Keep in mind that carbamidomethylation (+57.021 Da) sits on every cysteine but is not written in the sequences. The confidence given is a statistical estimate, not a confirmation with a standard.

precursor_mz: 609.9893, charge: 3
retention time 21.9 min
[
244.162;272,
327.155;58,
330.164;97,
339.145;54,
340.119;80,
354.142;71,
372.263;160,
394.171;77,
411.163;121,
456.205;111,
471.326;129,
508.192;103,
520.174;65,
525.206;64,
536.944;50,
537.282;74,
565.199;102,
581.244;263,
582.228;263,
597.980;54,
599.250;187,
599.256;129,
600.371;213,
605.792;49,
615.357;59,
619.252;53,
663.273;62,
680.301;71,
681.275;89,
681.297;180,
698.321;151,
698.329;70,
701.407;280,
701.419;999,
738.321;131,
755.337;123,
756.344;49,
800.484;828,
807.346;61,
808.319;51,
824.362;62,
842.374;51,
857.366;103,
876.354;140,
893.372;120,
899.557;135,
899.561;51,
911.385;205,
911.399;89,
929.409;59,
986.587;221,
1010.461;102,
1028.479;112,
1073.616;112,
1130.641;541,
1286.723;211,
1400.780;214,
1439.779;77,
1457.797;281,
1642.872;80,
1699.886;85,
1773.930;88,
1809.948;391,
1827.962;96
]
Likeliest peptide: QGGQGNGVGSSVVTEVKPK
Assignment confidence: very strong
Modified residues: none
Molecular formula: C76H130N24O28
Precursor error: -1.4 ppm
Matched intensity: 71%
Backbone bonds with an ion: 16 of 18
Species: Caulobacter vibrioides
Residues the ladder does not order: G3-Q4, P18-K19
Peak identities: y2 244.162, VTE internal 330.164, b4-NH3 354.142, y3 372.263, b5-NH3 411.163, y4 471.326, b6-NH3 525.206, b7-H2O 581.244, b7-NH3 582.228, b7 599.256, y5 600.371, y12++ 615.357, b8-H2O 680.301, b8-NH3 681.297, b8 698.321, y6 701.419, b9-NH3 738.321, b9 755.337, b9 isotope 756.344, y7 800.484, b10-H2O 824.362, b10 842.374, y8 899.557, b11-H2O 911.399, b11 929.409, y9 986.587, b12-H2O 1010.461, b12 1028.479, y10 1073.616, y11 1130.641, y13 1286.723, y14 1400.780, y15-H2O 1439.779, y15 1457.797, y17 1642.872, y18 1699.886, parent 1827.962

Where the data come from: The specimen is from Caulobacter vibrioides NA1000. Conditions of this sample: strain: NA1000; medium: PYE. enzyme=trypsin. Instrument used: timsTOF Pro.